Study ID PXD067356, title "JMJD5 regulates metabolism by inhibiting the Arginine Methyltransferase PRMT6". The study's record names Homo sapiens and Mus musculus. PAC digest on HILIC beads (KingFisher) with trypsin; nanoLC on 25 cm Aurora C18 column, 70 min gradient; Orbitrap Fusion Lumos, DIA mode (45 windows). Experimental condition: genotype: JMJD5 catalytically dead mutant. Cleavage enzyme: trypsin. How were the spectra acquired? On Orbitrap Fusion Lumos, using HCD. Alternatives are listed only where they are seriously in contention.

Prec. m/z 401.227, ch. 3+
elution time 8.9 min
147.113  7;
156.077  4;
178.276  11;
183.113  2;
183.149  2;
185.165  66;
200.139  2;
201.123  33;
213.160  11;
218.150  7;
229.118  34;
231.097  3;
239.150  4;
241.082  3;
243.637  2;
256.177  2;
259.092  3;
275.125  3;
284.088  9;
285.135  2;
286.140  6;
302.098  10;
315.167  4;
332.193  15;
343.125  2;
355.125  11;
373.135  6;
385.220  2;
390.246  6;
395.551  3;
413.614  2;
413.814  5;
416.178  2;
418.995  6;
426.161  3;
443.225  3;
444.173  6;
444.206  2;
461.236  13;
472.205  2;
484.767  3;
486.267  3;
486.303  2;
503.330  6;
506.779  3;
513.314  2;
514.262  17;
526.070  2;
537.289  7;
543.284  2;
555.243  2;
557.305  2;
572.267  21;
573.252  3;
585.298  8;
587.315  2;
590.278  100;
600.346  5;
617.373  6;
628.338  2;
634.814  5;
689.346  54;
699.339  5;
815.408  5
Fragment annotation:
  147.11 y1+
  390.25 y3+
  503.33 y4+
  617.37 y5+
  256.18 b2+
  385.22 b3+
  514.26 b4+
  585.30 b5+
  699.34 b6+
  484.77 b8++
  486.30 y4-NH3+
  600.35 y5-NH3+
  543.28 y9-NH3++
  239.15 b2-NH3+
  486.27 a4+
  557.31 a5+
  395.55 p-NH3+++
Sequences that fit:
1) VREEANIRSK (fairly confident, 90%)
Calculated mass: 1200.6575 Da
Bond coverage: 8 of 9
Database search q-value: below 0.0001
Protein: G-protein coupled receptor-associated sorting protein 2 (GPRASP2, Q96D09)
Measured neutral mass: 1200.659 Da
Residues the ladder does not order: V1-R2